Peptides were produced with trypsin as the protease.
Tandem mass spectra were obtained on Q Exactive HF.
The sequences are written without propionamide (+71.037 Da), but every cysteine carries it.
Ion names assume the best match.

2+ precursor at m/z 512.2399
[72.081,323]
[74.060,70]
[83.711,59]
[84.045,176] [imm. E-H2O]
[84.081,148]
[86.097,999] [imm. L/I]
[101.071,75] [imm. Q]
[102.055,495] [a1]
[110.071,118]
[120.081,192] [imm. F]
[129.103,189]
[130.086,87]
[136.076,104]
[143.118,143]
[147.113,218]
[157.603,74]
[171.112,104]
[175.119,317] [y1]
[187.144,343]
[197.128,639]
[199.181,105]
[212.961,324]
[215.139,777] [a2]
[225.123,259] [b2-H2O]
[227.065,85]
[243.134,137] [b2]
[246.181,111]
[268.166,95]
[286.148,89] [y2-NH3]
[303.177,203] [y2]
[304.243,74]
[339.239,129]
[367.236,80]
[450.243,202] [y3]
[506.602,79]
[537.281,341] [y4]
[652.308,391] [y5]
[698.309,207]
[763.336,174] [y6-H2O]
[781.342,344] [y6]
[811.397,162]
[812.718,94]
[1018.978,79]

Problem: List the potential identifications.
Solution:
1) ELEDSFQR - 99%

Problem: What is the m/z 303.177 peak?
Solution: The annotation at m/z 303.177 is y2, which stands for the last 2 residues (QR), charge 1+.

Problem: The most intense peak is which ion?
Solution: The identity of the m/z 86.097 peak is imm. L/I: the immonium ion of leucine or isoleucine.

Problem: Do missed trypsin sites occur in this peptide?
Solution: It has none.